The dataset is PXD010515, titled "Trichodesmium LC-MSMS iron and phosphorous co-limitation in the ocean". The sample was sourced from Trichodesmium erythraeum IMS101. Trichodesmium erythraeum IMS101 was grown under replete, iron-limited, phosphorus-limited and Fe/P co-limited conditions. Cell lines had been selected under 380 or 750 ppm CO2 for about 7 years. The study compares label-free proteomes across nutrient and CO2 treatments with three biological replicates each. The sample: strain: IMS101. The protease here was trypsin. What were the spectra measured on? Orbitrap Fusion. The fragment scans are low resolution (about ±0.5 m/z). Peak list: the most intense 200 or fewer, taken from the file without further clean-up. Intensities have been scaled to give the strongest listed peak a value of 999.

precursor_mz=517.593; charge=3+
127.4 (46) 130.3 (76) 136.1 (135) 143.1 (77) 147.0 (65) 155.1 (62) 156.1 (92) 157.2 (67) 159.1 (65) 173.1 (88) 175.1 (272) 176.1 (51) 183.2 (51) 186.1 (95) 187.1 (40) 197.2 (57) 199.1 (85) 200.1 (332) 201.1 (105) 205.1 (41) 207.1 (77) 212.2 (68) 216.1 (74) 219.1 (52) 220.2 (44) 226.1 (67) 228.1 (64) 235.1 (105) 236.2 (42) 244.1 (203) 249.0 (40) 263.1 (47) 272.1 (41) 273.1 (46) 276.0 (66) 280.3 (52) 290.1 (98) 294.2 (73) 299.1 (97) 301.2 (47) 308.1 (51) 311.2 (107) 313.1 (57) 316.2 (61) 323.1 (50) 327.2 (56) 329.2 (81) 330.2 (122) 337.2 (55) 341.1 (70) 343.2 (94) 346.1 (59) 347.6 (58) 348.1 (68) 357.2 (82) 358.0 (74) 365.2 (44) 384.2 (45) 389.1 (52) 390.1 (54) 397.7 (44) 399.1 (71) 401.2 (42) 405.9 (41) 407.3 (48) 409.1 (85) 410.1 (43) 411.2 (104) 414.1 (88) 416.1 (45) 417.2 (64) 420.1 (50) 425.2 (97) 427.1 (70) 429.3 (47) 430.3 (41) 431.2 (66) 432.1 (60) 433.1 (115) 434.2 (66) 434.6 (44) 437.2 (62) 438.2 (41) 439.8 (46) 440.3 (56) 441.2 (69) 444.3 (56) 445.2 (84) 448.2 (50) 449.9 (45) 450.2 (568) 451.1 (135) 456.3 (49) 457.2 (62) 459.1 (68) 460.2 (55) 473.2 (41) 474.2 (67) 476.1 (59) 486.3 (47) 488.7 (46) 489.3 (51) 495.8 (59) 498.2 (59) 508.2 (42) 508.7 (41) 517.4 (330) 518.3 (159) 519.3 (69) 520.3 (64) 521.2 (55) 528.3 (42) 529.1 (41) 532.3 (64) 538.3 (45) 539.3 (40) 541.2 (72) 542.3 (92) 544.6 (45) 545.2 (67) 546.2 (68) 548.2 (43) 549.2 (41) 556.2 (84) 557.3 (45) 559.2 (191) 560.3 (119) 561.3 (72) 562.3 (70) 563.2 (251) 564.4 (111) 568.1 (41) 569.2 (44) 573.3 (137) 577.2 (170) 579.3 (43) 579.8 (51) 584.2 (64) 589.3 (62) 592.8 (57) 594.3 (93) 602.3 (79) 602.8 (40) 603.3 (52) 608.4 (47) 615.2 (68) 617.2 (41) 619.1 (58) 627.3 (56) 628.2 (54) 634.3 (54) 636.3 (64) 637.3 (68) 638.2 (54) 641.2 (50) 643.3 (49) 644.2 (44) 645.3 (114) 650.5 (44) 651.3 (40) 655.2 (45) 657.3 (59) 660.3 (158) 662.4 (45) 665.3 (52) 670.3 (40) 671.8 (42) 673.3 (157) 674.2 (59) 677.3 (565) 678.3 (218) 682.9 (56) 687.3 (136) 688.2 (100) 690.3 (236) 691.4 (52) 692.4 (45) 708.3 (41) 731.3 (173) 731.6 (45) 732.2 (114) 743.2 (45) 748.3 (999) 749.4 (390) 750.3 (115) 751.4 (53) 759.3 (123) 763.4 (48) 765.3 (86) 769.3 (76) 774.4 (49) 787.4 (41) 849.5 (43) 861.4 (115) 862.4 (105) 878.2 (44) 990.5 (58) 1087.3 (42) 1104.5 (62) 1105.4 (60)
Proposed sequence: ISFVNEIANIC[+57.0215]DR
Posterior probability: 99%
Modified residues: carbamidomethylation on C11
Calculated mass: 1549.7559 Da
Bonds covered: 10 of 12
Protein's organism: Trichodesmium erythraeum
Precursor neutral mass: 1549.757 Da
Order not fixed by the main ion series: I1-F3
Peak assignments: 748.3 is y6, 450.2 is y3, 677.3 is y5, 749.4 is y6 iso1, 175.1 is y1, 563.2 is y4, 690.3 is b6, 678.3 is y5 iso1, 731.3 is y6-NH3, 660.3 is y5-NH3, 451.1 is y3 iso1, 330.2 is b3-H2O, 861.4 is y7, 433.1 is y3-NH3, 564.4 is y4 iso1, 290.1 is y2, 542.3 is b10-H2O++, 173.1 is a2, 348.1 is b3, 1104.5 is y9, 990.5 is y8, 691.4 is b6 iso1